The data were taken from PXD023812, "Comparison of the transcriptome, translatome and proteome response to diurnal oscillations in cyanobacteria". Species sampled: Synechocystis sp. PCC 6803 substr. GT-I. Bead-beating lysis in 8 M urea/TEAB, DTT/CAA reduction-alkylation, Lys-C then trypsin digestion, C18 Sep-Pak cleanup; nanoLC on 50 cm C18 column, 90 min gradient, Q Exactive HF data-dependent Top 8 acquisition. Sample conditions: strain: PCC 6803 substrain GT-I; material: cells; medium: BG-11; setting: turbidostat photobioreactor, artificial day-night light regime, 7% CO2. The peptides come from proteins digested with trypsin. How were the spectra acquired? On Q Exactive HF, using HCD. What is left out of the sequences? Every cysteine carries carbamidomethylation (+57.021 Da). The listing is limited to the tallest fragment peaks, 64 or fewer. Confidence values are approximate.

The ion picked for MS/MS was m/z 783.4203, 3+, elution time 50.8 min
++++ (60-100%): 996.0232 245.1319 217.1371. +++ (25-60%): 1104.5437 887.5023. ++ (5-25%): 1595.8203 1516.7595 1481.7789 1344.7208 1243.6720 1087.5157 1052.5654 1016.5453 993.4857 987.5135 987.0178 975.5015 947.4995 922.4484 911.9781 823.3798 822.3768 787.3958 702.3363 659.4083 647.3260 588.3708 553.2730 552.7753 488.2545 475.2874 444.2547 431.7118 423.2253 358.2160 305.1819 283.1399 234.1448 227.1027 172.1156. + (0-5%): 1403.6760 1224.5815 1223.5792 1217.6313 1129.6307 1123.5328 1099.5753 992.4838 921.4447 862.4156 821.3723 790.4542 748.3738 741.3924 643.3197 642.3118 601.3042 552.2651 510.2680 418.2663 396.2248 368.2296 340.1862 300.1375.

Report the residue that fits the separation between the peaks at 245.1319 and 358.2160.
A gap of 113.0841 fits leucine or isoleucine (L/I), residue mass 113.0841.

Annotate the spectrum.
[(217.1371, "a2"), (227.1027, "internal-EP"), (234.1448, "y2"), (245.1319, "b2"), (283.1399, "internal-PAN"), (300.1375, "internal-PMA"), (305.1819, "y3"), (340.1862, "internal-LEP"), (358.2160, "b3"), (396.2248, "internal-IPAN"), (418.2663, "y4"), (444.2547, "y9 2+"), (475.2874, "y5"), (510.2680, "internal-PANIN"), (588.3708, "y6"), (647.3260, "internal-PANINH"), (659.4083, "y7"), (741.3924, "y14 2+"), (790.4542, "y8"), (887.5023, "y9"), (911.9781, "y17 2+"), (947.4995, "y18 2+"), (987.0178, "y19-H2O 2+"), (987.5135, "b9-NH3"), (996.0232, "y19 2+"), (1016.5453, "y10"), (1052.5654, "y20 2+"), (1129.6307, "y11"), (1243.6720, "y12"), (1344.7208, "y13"), (1481.7789, "y14"), (1595.8203, "y15")]

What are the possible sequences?
1. MIIPANINHTNLEPMAIGIASK (confident)

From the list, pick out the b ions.
b2 and b3.

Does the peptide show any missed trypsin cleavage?
None.